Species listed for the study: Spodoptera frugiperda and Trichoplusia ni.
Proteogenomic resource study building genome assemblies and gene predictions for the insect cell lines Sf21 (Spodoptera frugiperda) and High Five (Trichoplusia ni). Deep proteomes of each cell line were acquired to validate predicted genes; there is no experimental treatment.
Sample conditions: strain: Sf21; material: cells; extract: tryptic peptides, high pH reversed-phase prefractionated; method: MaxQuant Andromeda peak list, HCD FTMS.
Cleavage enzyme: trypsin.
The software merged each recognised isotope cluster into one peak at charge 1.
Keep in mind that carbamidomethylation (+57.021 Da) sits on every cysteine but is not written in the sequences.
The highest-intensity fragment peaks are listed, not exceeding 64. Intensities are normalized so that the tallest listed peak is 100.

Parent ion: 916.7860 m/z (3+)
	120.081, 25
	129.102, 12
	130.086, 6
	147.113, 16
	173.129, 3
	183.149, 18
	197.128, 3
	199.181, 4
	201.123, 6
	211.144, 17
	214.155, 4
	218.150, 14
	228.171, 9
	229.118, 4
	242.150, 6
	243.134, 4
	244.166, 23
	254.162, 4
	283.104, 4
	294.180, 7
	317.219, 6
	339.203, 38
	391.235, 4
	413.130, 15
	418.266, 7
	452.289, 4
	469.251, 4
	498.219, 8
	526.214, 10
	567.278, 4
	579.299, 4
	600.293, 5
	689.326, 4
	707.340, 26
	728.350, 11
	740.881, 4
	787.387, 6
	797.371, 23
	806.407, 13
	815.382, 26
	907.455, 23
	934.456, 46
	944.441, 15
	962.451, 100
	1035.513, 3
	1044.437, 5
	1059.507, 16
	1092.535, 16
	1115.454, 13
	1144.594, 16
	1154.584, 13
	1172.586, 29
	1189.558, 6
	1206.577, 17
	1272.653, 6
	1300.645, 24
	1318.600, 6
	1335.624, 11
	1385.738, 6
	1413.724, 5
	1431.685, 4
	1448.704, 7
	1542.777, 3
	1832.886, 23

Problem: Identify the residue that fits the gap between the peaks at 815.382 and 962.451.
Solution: The match is phenylalanine (F): gap 147.069, residue mass 147.068.

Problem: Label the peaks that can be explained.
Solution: Imm-F at 120.081, y1-H2O at 129.102, y1-NH3 at 130.086, y1 at 147.113, internal PL-CO at 183.149, y2-NH3 at 201.123, internal PL at 211.144, internal LQ-CO at 214.155, y2 at 218.150, internal VE at 229.118, internal LQ at 242.150, internal LE at 243.134, b2 at 254.162, y3 at 317.219, internal PLQ at 339.203, y4 at 418.266, internal PLQL at 452.289, b4 at 469.251, b5 at 600.293, y6-H2O at 689.326, y6 at 707.340, b6 at 728.350, a7 at 787.387, b7-H2O at 797.371, y7 at 806.407, b7 at 815.382, y8 at 907.455, a8 at 934.456, b8-H2O at 944.441, b8 at 962.451, y9 at 1035.513, b9 at 1059.507, y10 at 1092.535, a10 at 1144.594, b10-H2O at 1154.584, b10 at 1172.586, y11-NH3 at 1189.558, y11 at 1206.577, a11 at 1272.653, b11 at 1300.645, y12-NH3 at 1318.600, y12 at 1335.624, a12 at 1385.738, b12 at 1413.724, y13-NH3 at 1431.685, y13 at 1448.704, b13 at 1542.777

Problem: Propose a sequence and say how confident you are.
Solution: RPSQMQSFPLQLENGQTVECTVAK, probability 99%

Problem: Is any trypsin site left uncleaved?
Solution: Missed cleavages: none.

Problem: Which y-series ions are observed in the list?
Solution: y1, y2, y3, y4, y6, y7, y8, y9, y10, y11, y12 and y13.